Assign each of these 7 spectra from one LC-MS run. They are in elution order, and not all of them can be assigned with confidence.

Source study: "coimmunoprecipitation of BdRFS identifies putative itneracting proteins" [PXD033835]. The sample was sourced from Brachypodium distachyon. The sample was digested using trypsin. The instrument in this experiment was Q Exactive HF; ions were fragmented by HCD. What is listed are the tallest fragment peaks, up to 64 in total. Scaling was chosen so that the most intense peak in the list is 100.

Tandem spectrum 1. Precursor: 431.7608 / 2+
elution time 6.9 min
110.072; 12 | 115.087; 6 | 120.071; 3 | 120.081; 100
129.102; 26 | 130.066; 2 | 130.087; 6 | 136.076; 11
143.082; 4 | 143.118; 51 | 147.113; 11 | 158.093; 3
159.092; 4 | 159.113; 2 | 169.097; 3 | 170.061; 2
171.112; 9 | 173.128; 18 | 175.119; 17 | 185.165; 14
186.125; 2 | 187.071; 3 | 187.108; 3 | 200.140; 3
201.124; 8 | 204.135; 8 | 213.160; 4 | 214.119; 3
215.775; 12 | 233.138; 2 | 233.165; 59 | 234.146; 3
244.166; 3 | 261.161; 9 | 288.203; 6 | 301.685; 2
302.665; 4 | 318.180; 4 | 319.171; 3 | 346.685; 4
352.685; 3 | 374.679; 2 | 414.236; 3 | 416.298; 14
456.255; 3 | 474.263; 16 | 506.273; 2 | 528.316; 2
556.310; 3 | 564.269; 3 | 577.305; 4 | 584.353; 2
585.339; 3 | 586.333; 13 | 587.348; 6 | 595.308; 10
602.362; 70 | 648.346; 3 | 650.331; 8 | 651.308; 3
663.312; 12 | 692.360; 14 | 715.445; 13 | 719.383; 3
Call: FLGELRK
Confidence: 0.80
Precursor neutral mass: 861.507 Da
Ion assignments:
mz,ion
120.081,imm F
129.102,y1-H2O
130.087,y1-NH3
143.118,int. LG-CO
147.113,y1
171.112,int. LG
187.071,int. GE
233.165,a2
261.161,b2
301.685,y5^2+
318.180,b3
416.298,y3
456.255,int. GELR
528.316,y4-NH3
584.353,y5-H2O
585.339,y5-NH3
602.362,y5
715.445,y6

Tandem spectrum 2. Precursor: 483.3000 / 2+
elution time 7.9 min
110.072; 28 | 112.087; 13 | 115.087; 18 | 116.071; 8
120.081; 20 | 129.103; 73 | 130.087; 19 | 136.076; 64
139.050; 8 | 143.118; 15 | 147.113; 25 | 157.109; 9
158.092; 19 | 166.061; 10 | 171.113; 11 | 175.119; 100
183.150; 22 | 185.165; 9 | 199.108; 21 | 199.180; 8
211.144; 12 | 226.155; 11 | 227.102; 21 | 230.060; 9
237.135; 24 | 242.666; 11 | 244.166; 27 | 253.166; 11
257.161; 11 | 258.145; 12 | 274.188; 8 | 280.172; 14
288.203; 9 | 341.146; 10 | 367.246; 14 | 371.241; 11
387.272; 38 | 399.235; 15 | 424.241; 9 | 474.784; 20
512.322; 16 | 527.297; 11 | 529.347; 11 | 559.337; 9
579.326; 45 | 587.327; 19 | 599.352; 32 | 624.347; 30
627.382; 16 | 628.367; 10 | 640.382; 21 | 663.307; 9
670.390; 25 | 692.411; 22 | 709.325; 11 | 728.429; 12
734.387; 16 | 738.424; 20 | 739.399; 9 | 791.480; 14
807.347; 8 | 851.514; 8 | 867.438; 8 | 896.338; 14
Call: no confident match
Precursor neutral mass: 964.585 Da

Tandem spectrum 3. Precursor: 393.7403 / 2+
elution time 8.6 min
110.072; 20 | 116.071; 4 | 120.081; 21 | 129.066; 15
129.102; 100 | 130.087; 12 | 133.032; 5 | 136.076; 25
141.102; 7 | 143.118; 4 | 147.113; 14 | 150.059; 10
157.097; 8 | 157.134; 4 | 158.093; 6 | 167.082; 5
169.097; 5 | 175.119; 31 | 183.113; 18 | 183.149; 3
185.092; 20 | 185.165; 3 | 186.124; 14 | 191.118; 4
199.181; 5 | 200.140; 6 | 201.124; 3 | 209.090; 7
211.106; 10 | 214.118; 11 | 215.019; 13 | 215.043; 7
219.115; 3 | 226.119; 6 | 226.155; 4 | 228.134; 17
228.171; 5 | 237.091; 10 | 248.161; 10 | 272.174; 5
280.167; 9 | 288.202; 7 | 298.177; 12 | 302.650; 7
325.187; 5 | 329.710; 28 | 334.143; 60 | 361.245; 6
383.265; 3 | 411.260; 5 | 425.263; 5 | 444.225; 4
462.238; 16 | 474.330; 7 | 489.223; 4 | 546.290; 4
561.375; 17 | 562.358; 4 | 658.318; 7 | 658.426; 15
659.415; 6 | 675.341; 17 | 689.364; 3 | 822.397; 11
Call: GAPSLLTK
Confidence: 0.90
Modifications: none | Error: +1.7 ppm | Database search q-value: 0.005 | Precursor neutral mass: 785.466 Da
Ion assignments:
mz,ion
129.066,b2
129.102,y1-H2O
130.087,y1-NH3
147.113,y1
226.119,b3
248.161,y2
329.710,y6^2+
361.245,y3
474.330,y4

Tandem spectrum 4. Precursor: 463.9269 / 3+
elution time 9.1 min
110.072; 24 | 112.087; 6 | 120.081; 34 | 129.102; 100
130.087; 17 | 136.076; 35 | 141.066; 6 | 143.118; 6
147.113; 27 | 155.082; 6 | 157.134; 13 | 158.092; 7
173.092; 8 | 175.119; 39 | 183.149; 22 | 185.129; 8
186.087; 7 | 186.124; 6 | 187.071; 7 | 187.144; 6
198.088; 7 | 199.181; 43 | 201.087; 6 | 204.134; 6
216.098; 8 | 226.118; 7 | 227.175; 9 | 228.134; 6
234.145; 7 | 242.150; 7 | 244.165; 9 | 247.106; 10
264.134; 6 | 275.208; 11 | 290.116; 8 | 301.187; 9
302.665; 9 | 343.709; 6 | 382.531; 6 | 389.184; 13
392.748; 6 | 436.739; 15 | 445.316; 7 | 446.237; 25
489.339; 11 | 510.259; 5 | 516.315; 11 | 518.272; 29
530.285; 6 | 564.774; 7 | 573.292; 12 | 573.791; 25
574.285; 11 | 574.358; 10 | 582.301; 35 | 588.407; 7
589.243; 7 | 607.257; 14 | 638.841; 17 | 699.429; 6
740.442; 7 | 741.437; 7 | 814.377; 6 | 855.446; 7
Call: LLQYGEQNIRR
Confidence: 0.95
Modifications: none | Error: +4.6 ppm | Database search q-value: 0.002 | Precursor neutral mass: 1388.759 Da
Ion assignments:
mz,ion
112.087,imm R-NH3
136.076,imm Y
158.092,y1-NH3
175.119,y1
199.181,a2
227.175,b2
343.709,y5^2+
436.739,y7^2+
518.272,y8^2+
573.292,y9-H2O^2+
573.791,y9-NH3^2+
582.301,y9^2+
638.841,y10^2+
855.446,y7-NH3

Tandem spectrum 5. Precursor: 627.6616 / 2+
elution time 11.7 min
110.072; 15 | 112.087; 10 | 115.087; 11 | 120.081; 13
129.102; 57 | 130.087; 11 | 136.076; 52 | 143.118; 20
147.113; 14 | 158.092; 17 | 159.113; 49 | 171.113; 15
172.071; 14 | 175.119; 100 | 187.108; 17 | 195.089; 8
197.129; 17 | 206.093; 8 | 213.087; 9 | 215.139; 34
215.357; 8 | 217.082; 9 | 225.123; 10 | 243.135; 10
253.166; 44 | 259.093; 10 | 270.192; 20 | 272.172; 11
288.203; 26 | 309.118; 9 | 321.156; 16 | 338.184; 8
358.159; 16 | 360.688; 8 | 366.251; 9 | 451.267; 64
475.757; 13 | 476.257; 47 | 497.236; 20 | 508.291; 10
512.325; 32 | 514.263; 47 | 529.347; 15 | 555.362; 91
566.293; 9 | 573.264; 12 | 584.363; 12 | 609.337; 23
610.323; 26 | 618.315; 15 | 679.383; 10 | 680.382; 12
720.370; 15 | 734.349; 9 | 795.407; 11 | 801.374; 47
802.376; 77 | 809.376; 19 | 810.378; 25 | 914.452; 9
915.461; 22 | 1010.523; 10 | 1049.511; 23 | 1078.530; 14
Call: none found
Precursor neutral mass: 1253.309 Da

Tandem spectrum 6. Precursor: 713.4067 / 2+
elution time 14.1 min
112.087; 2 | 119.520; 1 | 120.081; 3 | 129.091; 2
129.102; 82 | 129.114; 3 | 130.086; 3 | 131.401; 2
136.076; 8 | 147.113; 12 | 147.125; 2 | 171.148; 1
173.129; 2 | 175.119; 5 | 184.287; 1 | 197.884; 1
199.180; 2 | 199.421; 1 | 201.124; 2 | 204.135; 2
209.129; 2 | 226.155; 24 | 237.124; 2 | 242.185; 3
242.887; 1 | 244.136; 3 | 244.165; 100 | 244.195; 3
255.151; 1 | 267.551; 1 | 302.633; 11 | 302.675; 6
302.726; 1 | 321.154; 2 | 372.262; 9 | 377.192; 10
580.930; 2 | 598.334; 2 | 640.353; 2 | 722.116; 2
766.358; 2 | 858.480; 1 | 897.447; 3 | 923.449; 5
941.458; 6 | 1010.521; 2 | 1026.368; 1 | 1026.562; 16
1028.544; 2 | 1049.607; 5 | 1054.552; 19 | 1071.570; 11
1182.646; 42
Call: no confident match
Precursor neutral mass: 1424.799 Da

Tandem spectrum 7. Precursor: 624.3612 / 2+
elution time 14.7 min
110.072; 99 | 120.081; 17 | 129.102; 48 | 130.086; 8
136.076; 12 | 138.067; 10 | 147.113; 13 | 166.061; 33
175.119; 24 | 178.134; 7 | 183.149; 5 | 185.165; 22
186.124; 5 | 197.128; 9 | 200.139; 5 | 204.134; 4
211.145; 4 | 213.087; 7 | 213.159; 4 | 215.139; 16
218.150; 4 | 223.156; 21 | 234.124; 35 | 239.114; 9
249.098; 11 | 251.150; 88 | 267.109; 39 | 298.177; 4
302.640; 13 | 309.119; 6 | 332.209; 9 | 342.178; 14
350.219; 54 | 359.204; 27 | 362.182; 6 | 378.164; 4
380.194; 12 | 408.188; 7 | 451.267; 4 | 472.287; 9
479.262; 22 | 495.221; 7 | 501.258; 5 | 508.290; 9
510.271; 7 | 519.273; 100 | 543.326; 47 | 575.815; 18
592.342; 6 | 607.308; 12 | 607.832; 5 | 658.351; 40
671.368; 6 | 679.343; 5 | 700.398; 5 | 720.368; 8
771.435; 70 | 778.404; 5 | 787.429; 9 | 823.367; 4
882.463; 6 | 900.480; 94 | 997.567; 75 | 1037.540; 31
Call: LHPLSPEVISR
Confidence: 0.55
Precursor neutral mass: 1246.708 Da
Ion assignments:
mz,ion
110.072,imm H
175.119,y1
223.156,a2
251.150,b2
298.177,int. PLS
700.398,y6
787.429,y7
997.567,y9